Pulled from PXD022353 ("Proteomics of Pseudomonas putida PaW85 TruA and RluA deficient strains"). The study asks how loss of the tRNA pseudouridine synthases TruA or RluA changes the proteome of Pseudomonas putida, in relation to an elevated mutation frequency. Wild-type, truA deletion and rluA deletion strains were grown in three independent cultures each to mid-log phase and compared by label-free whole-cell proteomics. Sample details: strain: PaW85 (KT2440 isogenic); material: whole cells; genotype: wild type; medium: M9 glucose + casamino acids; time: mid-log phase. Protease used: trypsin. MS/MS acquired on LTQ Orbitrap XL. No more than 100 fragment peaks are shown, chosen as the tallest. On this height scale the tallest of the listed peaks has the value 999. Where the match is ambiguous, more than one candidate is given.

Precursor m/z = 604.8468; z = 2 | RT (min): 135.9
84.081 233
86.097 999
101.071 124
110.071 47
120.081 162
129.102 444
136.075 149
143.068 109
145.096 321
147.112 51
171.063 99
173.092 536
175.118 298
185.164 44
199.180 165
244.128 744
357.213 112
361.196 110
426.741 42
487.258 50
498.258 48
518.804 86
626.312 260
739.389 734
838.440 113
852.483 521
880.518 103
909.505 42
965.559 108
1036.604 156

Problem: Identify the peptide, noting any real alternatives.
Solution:
  TAALLLQHWR [very high]

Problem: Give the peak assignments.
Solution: [(86.097, "imm. L/I"), (101.071, "imm. Q"), (110.071, "imm. H"), (145.096, "a2"), (173.092, "b2"), (175.118, "y1"), (244.128, "b3"), (357.213, "b4"), (361.196, "y2"), (426.741, "y6(2+)"), (498.258, "y3"), (518.804, "y8(2+)"), (626.312, "y4"), (739.389, "y5"), (852.483, "y6"), (965.559, "y7"), (1036.604, "y8")]